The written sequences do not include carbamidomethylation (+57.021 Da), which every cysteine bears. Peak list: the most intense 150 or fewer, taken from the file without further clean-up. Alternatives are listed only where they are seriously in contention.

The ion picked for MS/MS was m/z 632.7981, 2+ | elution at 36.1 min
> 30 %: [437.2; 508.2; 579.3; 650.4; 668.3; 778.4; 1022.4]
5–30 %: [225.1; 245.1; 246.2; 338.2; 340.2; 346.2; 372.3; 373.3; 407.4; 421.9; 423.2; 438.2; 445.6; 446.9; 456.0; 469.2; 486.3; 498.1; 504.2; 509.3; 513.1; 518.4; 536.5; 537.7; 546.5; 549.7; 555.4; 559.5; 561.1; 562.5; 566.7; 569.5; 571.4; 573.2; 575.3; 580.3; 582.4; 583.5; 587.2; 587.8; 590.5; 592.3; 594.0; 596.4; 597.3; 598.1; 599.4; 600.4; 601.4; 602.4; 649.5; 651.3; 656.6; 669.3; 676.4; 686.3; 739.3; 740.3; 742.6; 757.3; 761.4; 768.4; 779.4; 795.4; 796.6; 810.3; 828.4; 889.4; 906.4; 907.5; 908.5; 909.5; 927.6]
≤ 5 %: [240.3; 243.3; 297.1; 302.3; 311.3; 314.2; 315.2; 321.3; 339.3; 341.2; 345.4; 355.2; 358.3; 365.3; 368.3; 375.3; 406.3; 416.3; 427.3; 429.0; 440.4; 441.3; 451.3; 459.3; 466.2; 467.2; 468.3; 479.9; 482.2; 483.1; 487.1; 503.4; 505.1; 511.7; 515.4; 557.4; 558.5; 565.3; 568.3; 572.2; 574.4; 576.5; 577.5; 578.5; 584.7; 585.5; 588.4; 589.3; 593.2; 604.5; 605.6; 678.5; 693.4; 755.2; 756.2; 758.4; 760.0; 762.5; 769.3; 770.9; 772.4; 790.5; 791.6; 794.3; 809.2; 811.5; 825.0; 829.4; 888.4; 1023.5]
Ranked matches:
1. ELDEQAAAVM[+31.9898]R: 90%
Modifications: dioxidation on M10
Backbone bonds with an ion: 8 of 10
Observed mass: 1263.582 Da
Labelled peaks: 338.2 y2, 437.2 y3, 508.2 y4, 579.3 y5, 650.4 y6, 778.4 y7, 907.5 y8, 1022.4 y9, 686.3 b6, 757.3 b7, 828.4 b8, 761.4 y7-17, 889.4 y8-18, 225.1 b2-18, 340.2 b3-18, 469.2 b4-18, 597.3 b5-18, 668.3 b6-18, 739.3 b7-18, 810.3 b8-18, 438.2 y3 13C, 509.3 y4 13C, 580.3 y5 13C, 598.1 b5-18 13C, 651.3 y6 13C, 669.3 b6-18 13C, 758.4 b7 13C, 762.5 y7-17 13C, 779.4 y7 13C, 811.5 b8-18 13C, 829.4 b8 13C, 908.5 y8 13C, 1023.5 y9 13C

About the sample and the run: Species: Arabidopsis thaliana. Sample conditions: strain: Col-0; material: whole seedlings; genotype: wild type; treatment: GFP-Trap pull-down; time: 2 weeks; medium: half-strength MS agar; extract: GFP-Trap co-immunoprecipitate, in-gel trypsin digest. The enzyme used for digestion was trypsin. Instrument: LTQ Orbitrap Velos (fragmentation by CID). MS2 resolution: low (0.5 m/z tolerance).